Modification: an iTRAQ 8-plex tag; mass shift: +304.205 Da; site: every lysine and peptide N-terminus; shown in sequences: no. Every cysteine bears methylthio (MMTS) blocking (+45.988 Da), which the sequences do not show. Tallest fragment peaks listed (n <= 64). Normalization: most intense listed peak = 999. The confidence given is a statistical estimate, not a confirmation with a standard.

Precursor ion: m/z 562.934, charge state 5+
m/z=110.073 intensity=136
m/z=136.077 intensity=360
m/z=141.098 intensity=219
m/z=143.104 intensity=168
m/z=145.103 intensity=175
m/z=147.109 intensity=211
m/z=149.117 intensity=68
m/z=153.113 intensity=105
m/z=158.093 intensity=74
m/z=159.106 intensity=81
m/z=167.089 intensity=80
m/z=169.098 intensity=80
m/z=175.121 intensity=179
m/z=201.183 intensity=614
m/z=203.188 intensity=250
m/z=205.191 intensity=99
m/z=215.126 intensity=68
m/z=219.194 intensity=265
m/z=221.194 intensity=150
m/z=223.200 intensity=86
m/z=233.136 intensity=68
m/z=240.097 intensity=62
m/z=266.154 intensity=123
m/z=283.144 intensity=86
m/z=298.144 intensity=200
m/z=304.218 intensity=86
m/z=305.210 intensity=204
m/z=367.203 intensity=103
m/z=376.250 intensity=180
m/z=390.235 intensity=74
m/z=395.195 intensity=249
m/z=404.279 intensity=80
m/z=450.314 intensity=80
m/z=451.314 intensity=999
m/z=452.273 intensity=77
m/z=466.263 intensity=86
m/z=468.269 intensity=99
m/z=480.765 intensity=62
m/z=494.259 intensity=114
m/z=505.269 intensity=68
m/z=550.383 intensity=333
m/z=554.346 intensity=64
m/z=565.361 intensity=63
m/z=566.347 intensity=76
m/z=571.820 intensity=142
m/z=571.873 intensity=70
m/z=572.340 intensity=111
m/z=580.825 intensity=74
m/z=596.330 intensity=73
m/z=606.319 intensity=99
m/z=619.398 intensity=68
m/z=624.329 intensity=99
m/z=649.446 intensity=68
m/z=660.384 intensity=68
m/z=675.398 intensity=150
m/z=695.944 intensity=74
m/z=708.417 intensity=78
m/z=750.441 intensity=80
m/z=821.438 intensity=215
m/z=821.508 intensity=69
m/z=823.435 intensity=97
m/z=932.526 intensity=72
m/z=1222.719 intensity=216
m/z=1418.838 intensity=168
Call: KLEEGGPVYSPPAEVVVK (confidence 90%)
Theoretical neutral mass: 2809.6358 Da; Share of listed intensity explained: 29%; Backbone bonds with an ion: 7 of 17; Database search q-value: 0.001; From protein: Mitochondrial proton/calcium exchanger protein (LETM1, O95202); Measured neutral mass: 2809.634 Da; Residues the ladder does not order: K1-E3, E4-G6, Y9-V15
What each peak is: imm. Y at 136.077; cleaved tag at 305.210; y15^5+ at 367.203; y1 at 451.314; int(PPAEV) at 494.259; y2 at 550.383; y3 at 649.446; b7^2+ at 660.384; b6 at 1222.719; b8 at 1418.838

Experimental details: Sample source (organism): Homo sapiens. Recorded for this sample: strain: Calu-3; material: cells. Protease for the digest: trypsin. For these measurements the instrument was TripleTOF 5600.